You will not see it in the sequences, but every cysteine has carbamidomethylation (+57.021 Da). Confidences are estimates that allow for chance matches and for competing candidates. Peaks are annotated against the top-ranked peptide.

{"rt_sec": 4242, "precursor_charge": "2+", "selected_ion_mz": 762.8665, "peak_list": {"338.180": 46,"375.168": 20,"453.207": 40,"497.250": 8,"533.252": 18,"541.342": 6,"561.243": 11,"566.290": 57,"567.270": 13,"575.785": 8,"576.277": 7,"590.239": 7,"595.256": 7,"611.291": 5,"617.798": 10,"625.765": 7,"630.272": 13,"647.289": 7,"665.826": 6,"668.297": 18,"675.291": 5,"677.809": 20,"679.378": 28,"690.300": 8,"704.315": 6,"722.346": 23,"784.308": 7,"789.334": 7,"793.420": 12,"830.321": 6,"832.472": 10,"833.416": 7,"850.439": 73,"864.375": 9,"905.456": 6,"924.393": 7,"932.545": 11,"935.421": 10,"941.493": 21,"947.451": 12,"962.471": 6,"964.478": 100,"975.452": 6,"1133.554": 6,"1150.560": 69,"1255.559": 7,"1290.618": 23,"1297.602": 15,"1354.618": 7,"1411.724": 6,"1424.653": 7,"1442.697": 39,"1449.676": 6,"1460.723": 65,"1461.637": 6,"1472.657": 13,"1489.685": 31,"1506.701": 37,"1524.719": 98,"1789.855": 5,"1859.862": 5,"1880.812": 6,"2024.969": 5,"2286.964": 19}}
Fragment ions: 338.180 is y(2), 453.207 is y(3), 566.290 is y(4), 679.378 is y(5), 793.420 is y(6), 850.439 is y(7), 964.478 is y(8), 1150.560 is y(9), 575.785 is y(9)++, 1297.602 is y(10), 1354.618 is y(11), 677.809 is y(11)++, 375.168 is b(4), 561.243 is b(5), 675.291 is b(6), 833.416 is y(7)-NH3, 947.451 is y(8)-NH3, 567.270 is y(9)-NH3++, 1290.618 is y(11)-CH4SO, 1449.676 is y(12)-H2O, 497.250 is b(5)-CH4SO, 611.291 is b(6)-CH4SO, 533.252 is a(5), 1524.719 is prec
Candidate: GIGM[Oxidation]WNGNILDYR, very high
Mods: oxidation on M4
Formula: C67H101N19O20S
Matched intensity: 59%
Backbone bonds with an ion: 10 of 12
From protein: Di-N-acetylchitobiase (ctbs, A0A8D0DE92)
Neutral mass: 1523.718 Da

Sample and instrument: Enzymatic digestion was performed using trypsin. Analysis was carried out on timsTOF Pro.